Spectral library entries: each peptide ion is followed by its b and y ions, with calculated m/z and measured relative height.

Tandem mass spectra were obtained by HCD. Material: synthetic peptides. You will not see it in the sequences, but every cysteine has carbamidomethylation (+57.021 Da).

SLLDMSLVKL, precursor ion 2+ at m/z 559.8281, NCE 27
132.102(0.040) [y1], 201.123(0.630) [b2], 260.197(0.280) [y2], 314.207(0.090) [b3], 359.265(0.070) [y3],
429.234(0.070) [b4], 459.770(0.080) [y8(2+)], 472.349(0.030) [y4], 516.312(0.020) [y9(2+)], 559.381(0.140) [y5],
560.275(0.050) [b5], 647.307(0.020) [b6], 690.422(0.190) [y6], 760.391(0.030) [b7], 805.449(0.550) [y7],
859.459(0.040) [b8], 918.533(1.000) [y8]

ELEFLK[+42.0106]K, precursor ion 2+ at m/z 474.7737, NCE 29
147.113(0.590) [y1], 243.134(0.230) [b2], 289.189(0.040) [y4(2+)], 317.218(0.870) [y2], 430.302(0.640) [y3],
577.371(0.500) [y4], 706.413(1.000) [y5], 819.497(0.050) [y6]

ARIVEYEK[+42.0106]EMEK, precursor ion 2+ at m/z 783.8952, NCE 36
147.113(0.460) [y1], 228.146(0.120) [b2], 276.155(0.280) [y2], 341.230(0.040) [b3], 407.196(0.280) [y3],
440.298(0.190) [b4], 516.280(0.140) [b8(2+)], 536.238(0.140) [y4], 569.341(0.390) [b5], 580.801(0.040) [b9(2+)],
706.344(0.130) [y5], 732.404(0.220) [b6], 861.446(0.710) [b7], 998.450(0.090) [y7], 1031.552(0.420) [b8],
1127.493(0.040) [y8], 1160.595(1.000) [b9], 1226.561(0.030) [y9], 1291.635(0.190) [b10], 1339.645(0.030) [y10],
1420.678(0.230) [b11]

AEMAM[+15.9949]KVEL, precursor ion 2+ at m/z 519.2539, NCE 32
132.102(0.310) [y1], 201.087(1.000) [b2], 261.145(0.040) [y2], 332.127(0.130) [b3], 353.694(0.030) [y6(2+)],
360.213(0.020) [y3], 403.165(0.060) [b4], 419.214(0.100) [y7(2+)], 488.308(0.240) [y4], 550.200(0.060) [b5],
635.343(0.220) [y5], 678.295(0.070) [b6], 706.380(0.370) [y6], 777.363(0.170) [b7], 837.421(0.230) [y7],
906.406(0.100) [b8]

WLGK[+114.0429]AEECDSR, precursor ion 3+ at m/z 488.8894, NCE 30
175.119(0.060) [y1], 262.151(0.610) [y2], 269.108(0.060) [y4(2+)], 300.171(0.240) [b2], 357.192(0.020) [b3],
377.178(0.250) [y3], 537.209(0.520) [y4], 554.738(0.270) [y8(2+)], 583.249(0.330) [y9(2+)], 639.791(0.210) [y10(2+)],
666.251(0.570) [y5], 795.294(0.500) [y6], 866.331(1.000) [y7], 1108.469(0.020) [y8], 1165.490(0.030) [y9]

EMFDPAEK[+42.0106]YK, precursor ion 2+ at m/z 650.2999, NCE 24
147.113(0.040) [y1], 261.090(0.220) [b2], 310.176(0.050) [y2], 389.211(0.420) [y6(2+)], 408.159(0.030) [b3],
446.724(0.090) [y7(2+)], 480.282(0.080) [y3], 520.258(0.090) [y8(2+)], 523.186(0.060) [b4], 585.779(0.020) [y9(2+)],
609.324(0.080) [y4], 680.361(0.070) [y5], 777.414(1.000) [y6], 892.441(0.320) [y7], 1039.510(0.350) [y8]

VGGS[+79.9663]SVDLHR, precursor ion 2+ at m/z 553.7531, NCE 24
157.097(0.260) [b2], 175.119(0.460) [y1], 214.119(0.130) [b3], 312.178(0.390) [y2], 381.117(0.090) [b4],
425.262(0.520) [y3], 447.197(0.350) [y7(2+)], 475.708(0.290) [y8(2+)], 540.289(1.000) [y4], 639.357(0.450) [y5],
682.244(0.320) [b7], 726.389(0.550) [y6], 893.388(0.180) [y7], 932.387(0.230) [b9], 950.409(0.160) [y8],
1007.431(0.370) [y9]

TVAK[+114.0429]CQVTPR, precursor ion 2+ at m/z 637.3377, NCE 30
175.119(0.040) [y1], 201.123(0.350) [b2], 272.172(0.550) [y2], 373.219(0.440) [y3], 472.288(0.150) [y4],
501.761(0.290) [y7(2+)], 514.298(0.080) [b4], 537.280(1.000) [y8(2+)], 586.814(0.080) [y9(2+)], 600.346(0.170) [y5],
760.377(0.900) [y6], 802.388(0.090) [b6], 901.456(0.140) [b7], 1002.504(0.380) [b8], 1073.552(0.890) [y8]

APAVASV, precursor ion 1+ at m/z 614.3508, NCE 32
169.097(0.470) [b2], 205.118(0.160) [y2], 240.134(1.000) [b3], 276.155(0.050) [y3], 339.203(0.920) [b4],
375.224(0.060) [y4], 410.240(0.390) [b5], 497.272(0.120) [b6], 543.314(0.130) [y6]

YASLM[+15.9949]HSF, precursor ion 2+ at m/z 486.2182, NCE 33
166.086(0.540) [y1], 235.108(0.840) [b2], 253.118(0.170) [y2], 322.140(0.090) [b3], 325.652(0.040) [y5(2+)],
360.163(0.050) [b6(2+)], 369.168(0.050) [y6(2+)], 390.177(0.900) [y3], 537.213(0.360) [y4], 650.297(0.130) [y5],
719.318(0.230) [b6], 737.329(1.000) [y6], 808.366(0.490) [y7]

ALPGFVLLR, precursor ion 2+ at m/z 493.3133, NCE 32
175.119(0.060) [y1], 185.128(0.070) [b2], 288.203(0.030) [y2], 401.253(1.000) [y7(2+)], 500.355(0.140) [y4],
647.424(0.200) [y5], 704.445(0.510) [y6], 801.498(0.460) [y7]

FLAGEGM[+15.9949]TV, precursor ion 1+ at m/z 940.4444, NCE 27
219.134(0.060) [y2], 261.160(0.140) [b2], 332.197(0.090) [b3], 366.169(0.140) [y3], 389.218(0.070) [b4],
423.191(0.140) [y4], 518.261(0.330) [b5], 552.233(0.110) [y5], 575.282(0.180) [b6], 609.255(0.620) [y6],
680.292(1.000) [y7], 722.318(0.370) [b7], 793.376(0.100) [y8], 823.365(0.280) [b8]